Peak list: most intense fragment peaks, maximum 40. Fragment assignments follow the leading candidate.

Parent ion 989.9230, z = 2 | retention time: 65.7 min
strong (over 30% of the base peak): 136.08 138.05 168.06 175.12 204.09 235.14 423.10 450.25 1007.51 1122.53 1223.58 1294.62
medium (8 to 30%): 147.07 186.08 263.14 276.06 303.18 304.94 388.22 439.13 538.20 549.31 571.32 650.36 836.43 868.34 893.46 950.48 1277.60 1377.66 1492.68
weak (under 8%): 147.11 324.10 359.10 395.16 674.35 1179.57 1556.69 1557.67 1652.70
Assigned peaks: y1 (175.12); y2 (303.18); y3 (450.25); y4 (549.31); y5 (650.36); y6 (836.43); y7 (893.46); y8 (950.48); y9 (1007.51); y10 (1122.53); y11 (1223.58); y12 (1294.62); y14 (1556.69); b2 (263.14); b4 (538.20); y12-NH3 (1277.60); y13-CH4SO (1377.66); y14-CH4SO (1492.68); a2 (235.14); internal C(cam)D (276.06); internal C(cam)DM(ox) (423.10); internal YC(cam)D (439.13); imm(Y) (136.08)
Peptide matches: {"VYC(cam)DM(ox)ATDGGGWTVFQR": "confident"}
Mods: carbamidomethylation on C3 and oxidation on M5
Bonds covered: 15 of 16
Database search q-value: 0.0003
Neutral mass: 1977.831 Da

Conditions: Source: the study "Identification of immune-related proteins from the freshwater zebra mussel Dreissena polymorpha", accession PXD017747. Origin (species): Dreissena polymorpha. Digestion: trypsin. Instrument = Q Exactive HF.